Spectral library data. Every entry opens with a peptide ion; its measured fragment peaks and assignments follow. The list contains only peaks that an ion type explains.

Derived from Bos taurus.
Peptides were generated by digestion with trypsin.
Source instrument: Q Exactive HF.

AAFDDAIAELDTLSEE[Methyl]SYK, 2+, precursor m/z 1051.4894
147.113 66 y(1)
302.097 115 internal DDA
378.128 114 internal FDD
397.207 120 y(3)
405.178 164 b(4)
449.166 123 internal AFDD
502.193 137 b(5)-H2O
520.204 160 b(5)
522.251 71 y(4)-H2O
540.267 145 y(4)
573.223 69 b(6)-H2O
591.243 259 b(6)
669.312 80 y(5)
704.325 170 b(7)
756.339 281 y(6)
970.470 196 y(8)
1085.493 331 y(9)
1198.594 310 y(10)
1327.637 327 y(11)
1380.650 77 y(12)-H2O
1398.660 999 y(12)
1511.731 191 y(13)
1582.773 94 y(14)
ID confidence: fairly high, 85%

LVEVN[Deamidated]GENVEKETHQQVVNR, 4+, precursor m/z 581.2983
175.119 100 y(1)
185.165 999 a(2)
213.160 270 b(2)
272.125 184 internal VN[Deamidated]G
289.162 72 y(2)
343.163 101 internal ENV
388.230 124 y(3)
472.201 66 internal ENVE
487.298 81 y(4)
491.264 88 y(8)(2+)
527.606 87 y(13)(3+)
589.635 146 y(15)(3+)
627.978 125 y(16)(3+)
660.996 196 y(17)(3+)
684.350 164 y(11)(2+)
704.016 108 y(18)(3+)
743.414 132 y(6)
790.909 166 y(13)(2+)
883.941 199 y(15)(2+)
932.936 87 y(16)-NH3(2+)
941.452 365 y(16)(2+)
ID confidence: fairly high, 95%